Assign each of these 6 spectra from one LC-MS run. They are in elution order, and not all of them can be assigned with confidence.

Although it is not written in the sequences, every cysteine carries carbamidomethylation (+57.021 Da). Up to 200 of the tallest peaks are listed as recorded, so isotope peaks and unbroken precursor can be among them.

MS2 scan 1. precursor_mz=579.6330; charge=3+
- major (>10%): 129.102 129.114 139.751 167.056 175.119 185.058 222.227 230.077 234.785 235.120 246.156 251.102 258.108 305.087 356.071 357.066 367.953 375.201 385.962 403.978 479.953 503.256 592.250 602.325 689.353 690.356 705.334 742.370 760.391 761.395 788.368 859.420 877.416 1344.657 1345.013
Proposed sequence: DNPHQITAVASVQEAR picked at isotope +1
Confidence: near certain
Other possibilities: none found
Explained peaks: 129.114 -> Imm-R, 175.119 -> y1, 230.077 -> b2, 235.120 -> internal PH, 246.156 -> y2, 258.108 -> internal QE, 375.201 -> y3, 503.256 -> y4, 592.250 -> b5, 602.325 -> y5, 689.353 -> y6, 690.356 -> y6 13C, 705.334 -> b6, 760.391 -> y7, 761.395 -> y7 13C, 788.368 -> b7-H2O, 877.416 -> b8, 1344.657 -> b13-NH3

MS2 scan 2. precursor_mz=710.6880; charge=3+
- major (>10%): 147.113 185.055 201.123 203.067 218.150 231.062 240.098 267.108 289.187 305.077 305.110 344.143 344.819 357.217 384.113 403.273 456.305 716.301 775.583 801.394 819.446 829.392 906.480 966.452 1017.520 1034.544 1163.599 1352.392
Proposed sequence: DDIKDEIHEQSTTNTLAAK picked at isotope +1
Confidence: near certain
Other possibilities: none found
Explained peaks: 147.113 -> y1, 201.123 -> y2-NH3, 203.067 -> a2, 218.150 -> y2, 231.062 -> b2, 267.108 -> internal HE, 289.187 -> y3, 344.143 -> b3, 716.301 -> b6, 801.394 -> a7, 819.446 -> y8, 829.392 -> b7, 906.480 -> y9, 966.452 -> b8, 1017.520 -> y10-NH3, 1034.544 -> y10, 1163.599 -> y11

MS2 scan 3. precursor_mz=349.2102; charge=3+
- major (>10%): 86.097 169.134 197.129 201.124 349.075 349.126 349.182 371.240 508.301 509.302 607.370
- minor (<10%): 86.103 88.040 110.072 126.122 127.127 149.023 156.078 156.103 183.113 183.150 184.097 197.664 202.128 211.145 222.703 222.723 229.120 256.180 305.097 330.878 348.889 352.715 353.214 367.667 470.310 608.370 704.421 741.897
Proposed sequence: DLLPVVRPH
Confidence: near certain
Other possibilities: none found
Explained peaks: 86.097 -> Imm-L/I, 88.040 -> a1, 110.072 -> Imm-H, 156.078 -> y1, 169.134 -> internal PV-CO, 183.150 -> internal LP-CO, 197.129 -> internal PV, 201.124 -> a2, 202.128 -> a2 13C, 211.145 -> internal LP, 229.120 -> b2, 256.180 -> internal VR, 352.715 -> y6++, 353.214 -> y6++ 13C, 508.301 -> y4, 509.302 -> y4 13C, 607.370 -> y5, 608.370 -> y5 13C, 704.421 -> y6

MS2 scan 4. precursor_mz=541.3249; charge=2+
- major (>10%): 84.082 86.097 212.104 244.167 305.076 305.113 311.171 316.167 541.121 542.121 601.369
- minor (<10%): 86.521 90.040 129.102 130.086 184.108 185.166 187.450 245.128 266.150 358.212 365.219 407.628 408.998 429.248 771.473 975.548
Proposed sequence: PNVVAPFLPK
Confidence: likely
Other possibilities: none found
Explained peaks: 84.082 -> Imm-K-NH3, 86.097 -> Imm-L/I, 129.102 -> y1-H2O, 130.086 -> y1-NH3, 184.108 -> a2, 212.104 -> b2, 244.167 -> y2, 245.128 -> internal PF, 311.171 -> b3, 316.167 -> internal APF, 358.212 -> internal PFL, 429.248 -> internal APFL, 601.369 -> y5, 771.473 -> y7

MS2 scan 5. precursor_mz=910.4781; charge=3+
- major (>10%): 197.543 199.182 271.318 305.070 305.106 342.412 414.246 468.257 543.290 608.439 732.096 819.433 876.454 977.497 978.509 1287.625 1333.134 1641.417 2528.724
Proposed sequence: LLSYTYNLGATGPANTLTGYLEPAAR picked at isotope +2
Confidence: toss-up
Other possibilities: none found
Explained peaks: 199.182 -> a2, 414.246 -> y4, 543.290 -> y5, 819.433 -> y7, 876.454 -> y8, 977.497 -> y9, 978.509 -> y9 13C

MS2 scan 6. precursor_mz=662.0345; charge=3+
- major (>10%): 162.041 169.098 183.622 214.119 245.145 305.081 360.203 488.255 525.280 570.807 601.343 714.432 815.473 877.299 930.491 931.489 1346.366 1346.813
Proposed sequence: AAAITNLGDLIDTLLQQGR picked at isotope +1
Confidence: very likely
Other possibilities: AAAITN(deam)LGDLIDTLLQQGR [long shot]
Explained peaks, taking the likeliest candidate: 214.119 -> b3, 360.203 -> y3, 488.255 -> y4, 601.343 -> y5, 714.432 -> y6, 815.473 -> y7, 930.491 -> y8, 931.489 -> y8 13C

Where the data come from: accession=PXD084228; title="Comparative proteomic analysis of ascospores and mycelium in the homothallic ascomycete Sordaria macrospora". The biological material was derived from Sordaria macrospora. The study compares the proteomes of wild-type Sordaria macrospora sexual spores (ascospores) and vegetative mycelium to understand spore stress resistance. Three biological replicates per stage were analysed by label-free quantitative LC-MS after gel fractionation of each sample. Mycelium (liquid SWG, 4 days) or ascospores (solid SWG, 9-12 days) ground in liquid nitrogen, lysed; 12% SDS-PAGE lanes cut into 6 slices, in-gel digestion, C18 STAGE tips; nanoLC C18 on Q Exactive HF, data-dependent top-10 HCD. Recorded for this sample: genotype: wild type; medium: SWG medium. Digested with trypsin. Peptides were fragmented with HCD and the spectra were recorded on Q Exactive HF.